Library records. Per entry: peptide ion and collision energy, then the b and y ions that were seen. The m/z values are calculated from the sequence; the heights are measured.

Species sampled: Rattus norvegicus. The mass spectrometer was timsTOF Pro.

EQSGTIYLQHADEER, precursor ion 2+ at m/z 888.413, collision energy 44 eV
258.11, 96 b2;
304.16, 83 y2;
402.16, 65 b4;
433.20, 11 y3;
503.21, 57 b5;
548.23, 67 y4;
616.29, 82 b6;
619.27, 100 y5;
756.33, 89 y6;
779.36, 24 b7;
884.39, 49 y7;
892.44, 70 b8;
997.47, 77 y8;
1160.53, 40 y9;
1228.60, 12 b11;
1273.62, 34 y10;
1518.72, 52 y13

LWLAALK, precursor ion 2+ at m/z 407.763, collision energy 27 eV
260.20, 31 y2;
300.17, 27 b2;
331.23, 39 y3;
402.27, 64 y4;
413.25, 79 b3;
484.29, 51 b4;
515.36, 100 y5;
555.33, 17 b5;
701.43, 56 y6

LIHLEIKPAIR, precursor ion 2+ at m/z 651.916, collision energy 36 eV
288.20, 40 y2;
364.23, 100 b3;
456.29, 22 y4;
477.32, 25 b4;
584.39, 31 y5;
606.36, 33 b5;
697.47, 89 y6;
719.45, 22 b6;
826.51, 68 y7;
939.60, 24 y8;
1076.66, 22 y9

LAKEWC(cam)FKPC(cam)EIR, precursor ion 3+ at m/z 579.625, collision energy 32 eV
337.67, 81 y5²⁺;
401.72, 100 y6²⁺;
442.27, 34 b4;
475.25, 55 y7²⁺;
532.27, 61 b8²⁺;
555.27, 65 y8²⁺;
628.35, 67 b5;
648.30, 99 y9²⁺;
660.82, 85 b10²⁺;
674.33, 75 y5;
712.83, 56 y10²⁺;
776.87, 32 y11²⁺;
788.38, 36 b6;
802.42, 9 y6;
935.44, 38 b7;
1109.52, 41 y8;
1295.60, 37 y9

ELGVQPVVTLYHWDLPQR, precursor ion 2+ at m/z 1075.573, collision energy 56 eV
399.22, 83 b4;
400.23, 84 y3;
513.31, 89 y4;
527.28, 100 b5;
628.34, 57 y5;
723.40, 14 b7;
814.42, 69 y6;
822.47, 67 b8;
951.48, 35 y7;
1227.63, 39 y9;
1328.67, 40 y10;
1623.86, 22 y13

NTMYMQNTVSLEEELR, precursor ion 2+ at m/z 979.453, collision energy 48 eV
347.14, 49 b3;
417.25, 50 y3;
510.20, 77 b4;
546.29, 100 y4;
769.30, 50 b6;
788.41, 36 y6;
875.45, 41 y7;
974.52, 37 y8;
1075.56, 79 y9;
1083.46, 69 b9;
1170.49, 44 b10;
1189.61, 44 y10;
1317.66, 11 y11

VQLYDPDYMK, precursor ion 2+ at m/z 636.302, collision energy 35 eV
278.15, 7 y2;
341.22, 16 b3;
441.22, 17 y3;
504.28, 5 b4;
556.24, 14 y4;
619.31, 9 b5;
653.30, 100 y5;
768.32, 32 y6;
831.39, 5 b7;
931.39, 52 y7;
994.45, 2 b8